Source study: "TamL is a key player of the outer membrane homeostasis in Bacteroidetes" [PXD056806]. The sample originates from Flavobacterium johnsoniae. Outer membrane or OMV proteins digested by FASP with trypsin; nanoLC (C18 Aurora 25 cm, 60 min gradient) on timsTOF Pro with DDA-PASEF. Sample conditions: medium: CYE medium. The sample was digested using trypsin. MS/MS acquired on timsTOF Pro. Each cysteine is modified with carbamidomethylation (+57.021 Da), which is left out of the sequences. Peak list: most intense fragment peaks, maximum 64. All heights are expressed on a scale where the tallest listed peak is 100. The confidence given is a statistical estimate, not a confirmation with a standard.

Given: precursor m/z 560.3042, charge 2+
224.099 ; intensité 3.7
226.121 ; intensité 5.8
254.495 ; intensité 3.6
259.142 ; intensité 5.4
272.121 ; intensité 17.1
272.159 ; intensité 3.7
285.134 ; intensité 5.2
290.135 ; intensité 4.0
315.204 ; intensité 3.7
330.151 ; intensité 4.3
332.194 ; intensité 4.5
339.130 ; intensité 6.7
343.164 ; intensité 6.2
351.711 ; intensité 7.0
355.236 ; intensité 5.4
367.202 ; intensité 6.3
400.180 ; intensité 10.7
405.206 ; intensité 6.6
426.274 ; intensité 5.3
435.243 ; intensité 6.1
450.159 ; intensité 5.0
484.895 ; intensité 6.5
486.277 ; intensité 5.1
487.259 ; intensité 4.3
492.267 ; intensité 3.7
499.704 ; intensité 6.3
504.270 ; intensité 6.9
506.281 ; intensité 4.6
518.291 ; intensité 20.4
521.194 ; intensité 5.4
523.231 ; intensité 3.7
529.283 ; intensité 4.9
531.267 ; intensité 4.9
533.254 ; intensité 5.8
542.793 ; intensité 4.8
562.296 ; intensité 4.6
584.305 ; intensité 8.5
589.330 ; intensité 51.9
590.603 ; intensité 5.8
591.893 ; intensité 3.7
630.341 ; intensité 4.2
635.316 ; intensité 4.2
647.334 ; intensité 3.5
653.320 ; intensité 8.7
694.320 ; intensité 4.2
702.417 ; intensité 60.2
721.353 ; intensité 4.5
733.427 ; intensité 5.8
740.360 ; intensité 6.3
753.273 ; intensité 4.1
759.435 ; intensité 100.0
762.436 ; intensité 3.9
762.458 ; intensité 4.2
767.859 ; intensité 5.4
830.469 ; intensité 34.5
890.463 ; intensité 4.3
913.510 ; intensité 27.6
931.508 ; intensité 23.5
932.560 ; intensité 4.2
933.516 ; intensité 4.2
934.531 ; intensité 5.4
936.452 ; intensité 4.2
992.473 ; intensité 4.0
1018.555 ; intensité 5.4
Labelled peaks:
mz,ion
759.435,y7
702.417,y6
589.330,y5
830.469,y8
913.510,y9-H2O
931.508,y9
518.291,y4
272.121,b3-H2O
400.180,b5-H2O
584.305,b7-H2O
351.711,y6++
405.206,y3
343.164,b4-H2O
1018.555,y10
259.142,y2-NH3
355.236,GIAI internal
290.135,b3
Candidate sequences:
- TSTAGIAIETR (near certain)
Modified residues: none | Error: +0.6 ppm | Explained intensity: 63% | Specificity: one end was not made by the enzyme | Residues the ladder does not order: E9-R11